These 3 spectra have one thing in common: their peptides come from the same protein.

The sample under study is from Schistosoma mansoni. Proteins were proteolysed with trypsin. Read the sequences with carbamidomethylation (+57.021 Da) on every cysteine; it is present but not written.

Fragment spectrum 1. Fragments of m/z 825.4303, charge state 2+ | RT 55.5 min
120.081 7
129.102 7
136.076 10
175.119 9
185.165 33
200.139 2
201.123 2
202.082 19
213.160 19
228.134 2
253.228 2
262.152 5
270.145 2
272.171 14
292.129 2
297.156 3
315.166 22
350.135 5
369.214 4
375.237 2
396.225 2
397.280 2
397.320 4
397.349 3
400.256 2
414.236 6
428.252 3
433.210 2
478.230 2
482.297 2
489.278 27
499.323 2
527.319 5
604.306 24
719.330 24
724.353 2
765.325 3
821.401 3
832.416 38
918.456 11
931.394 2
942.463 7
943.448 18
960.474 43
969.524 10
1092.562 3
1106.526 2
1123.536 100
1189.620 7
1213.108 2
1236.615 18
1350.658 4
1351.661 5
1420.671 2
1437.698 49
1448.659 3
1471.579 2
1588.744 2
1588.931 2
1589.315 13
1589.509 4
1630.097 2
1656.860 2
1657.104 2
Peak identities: 175.119 -> y(1) +R | 262.152 -> y(2) +S | 375.237 -> y(3) +L | 489.278 -> y(4) +N | 604.306 -> y(5) +D | 719.330 -> y(6) +D | 832.416 -> y(7) +L | 960.474 -> y(8) +Q | 1123.536 -> y(9) +Y | 1236.615 -> y(10) +L | 1350.658 -> y(11) +N | 1437.698 -> y(12) +S | 213.160 -> b(2) +VI | 414.236 -> b(4) +SN | 527.319 -> b(5) +L | 942.463 -> y(8)-H2O | 943.448 -> y(8)-NH3 | 1420.671 -> y(12)-NH3 | 396.225 -> b(4)-H2O | 185.165 -> a(2) | 499.323 -> a(5) | 200.139 -> int(NL-CO) | 201.123 -> int(IS) | 202.082 -> int(SN) | 228.134 -> int(NL) | 292.129 -> int(YQ) | 297.156 -> int(ISN-H2O) | 315.166 -> int(ISN) | 428.252 -> int(ISNL) | 478.230 -> int(SNLY) | 136.076 -> imm. Y | 1351.661 -> y(11) 13C
Shortlist:
- VISNLYQLDDNLSR [near certain]

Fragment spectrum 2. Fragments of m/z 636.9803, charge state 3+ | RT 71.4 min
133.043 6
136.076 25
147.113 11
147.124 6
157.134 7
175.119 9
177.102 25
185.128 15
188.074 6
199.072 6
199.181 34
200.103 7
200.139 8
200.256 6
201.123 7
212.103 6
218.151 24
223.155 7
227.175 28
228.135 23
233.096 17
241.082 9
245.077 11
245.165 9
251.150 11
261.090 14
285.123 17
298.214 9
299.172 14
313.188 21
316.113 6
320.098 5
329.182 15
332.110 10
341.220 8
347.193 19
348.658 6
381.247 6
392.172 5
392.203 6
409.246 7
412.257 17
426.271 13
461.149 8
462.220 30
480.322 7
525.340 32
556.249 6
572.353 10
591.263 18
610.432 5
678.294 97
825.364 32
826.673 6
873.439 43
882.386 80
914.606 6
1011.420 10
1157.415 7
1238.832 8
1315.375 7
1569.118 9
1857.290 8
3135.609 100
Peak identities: 147.113 -> y(1) +K | 218.151 -> y(2) +A | 347.193 -> y(3) +E | 462.220 -> y(4) +D | 591.263 -> y(5) +E | 678.294 -> y(6) +S | 825.364 -> y(7) +F | 882.386 -> y(8) +G | 1011.420 -> y(9) +E | 227.175 -> b(2) +LL | 525.340 -> b(5) +VQA | 200.139 -> y(2)-H2O | 201.123 -> y(2)-NH3 | 329.182 -> y(3)-H2O | 199.181 -> a(2) | 157.134 -> int(AI-CO) | 185.128 -> int(AI) | 200.103 -> int(QA) | 228.135 -> int(VQ) | 233.096 -> int(ME-CO) | 245.077 -> int(ED) | 261.090 -> int(ME) | 299.172 -> int(VQA) | 313.188 -> int(QAI) | 316.113 -> int(EEG) | 332.110 -> int(SED) | 341.220 -> int(LVQ) | 412.257 -> int(LVQA) | 461.149 -> int(SEDE)
Shortlist:
- LLVQAIMEEGFSEDEAK [near certain]

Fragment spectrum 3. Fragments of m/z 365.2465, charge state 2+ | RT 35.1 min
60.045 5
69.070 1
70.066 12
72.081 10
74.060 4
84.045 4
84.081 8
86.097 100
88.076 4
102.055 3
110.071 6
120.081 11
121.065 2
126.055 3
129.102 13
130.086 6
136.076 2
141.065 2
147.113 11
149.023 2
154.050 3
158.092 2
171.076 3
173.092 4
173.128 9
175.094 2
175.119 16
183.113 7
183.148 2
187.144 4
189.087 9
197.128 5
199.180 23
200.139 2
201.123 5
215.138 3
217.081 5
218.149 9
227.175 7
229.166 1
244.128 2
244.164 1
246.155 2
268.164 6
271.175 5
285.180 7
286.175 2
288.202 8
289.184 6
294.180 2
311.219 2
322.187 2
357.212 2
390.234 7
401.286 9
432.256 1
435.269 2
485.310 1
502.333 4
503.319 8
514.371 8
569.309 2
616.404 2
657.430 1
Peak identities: 147.113 -> y(1) +K | 218.149 -> y(2) +A | 289.184 -> y(3) +A | 390.234 -> y(4) +T | 503.319 -> y(5) +L | 616.404 -> y(6) +L | 227.175 -> b(2) +LL | 129.102 -> y(1)-H2O | 130.086 -> y(1)-NH3 | 200.139 -> y(2)-H2O | 201.123 -> y(2)-NH3 | 271.175 -> y(3)-H2O | 485.310 -> y(5)-H2O | 199.180 -> a(2) | 173.092 -> int(TA) | 187.144 -> int(LT-CO) | 197.128 -> int(LT-H2O) | 215.138 -> int(LT) | 244.128 -> int(TAA) | 268.164 -> int(LTA-H2O) | 286.175 -> int(LTA) | 357.212 -> int(LTAA) | 74.060 -> imm. T | 84.081 -> imm. K-NH3 | 86.097 -> imm. L/I
Shortlist:
- LLLTAAK [near certain]

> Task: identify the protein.
Putative malic enzyme (A0A3Q0KMA4).

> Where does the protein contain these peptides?
VISNLYQLDDNLSR (63-76), LLVQAIMEEGFSEDEAK (317-333), LLLTAAK (482-488).

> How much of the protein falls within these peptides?
38 of 564 residues (7%).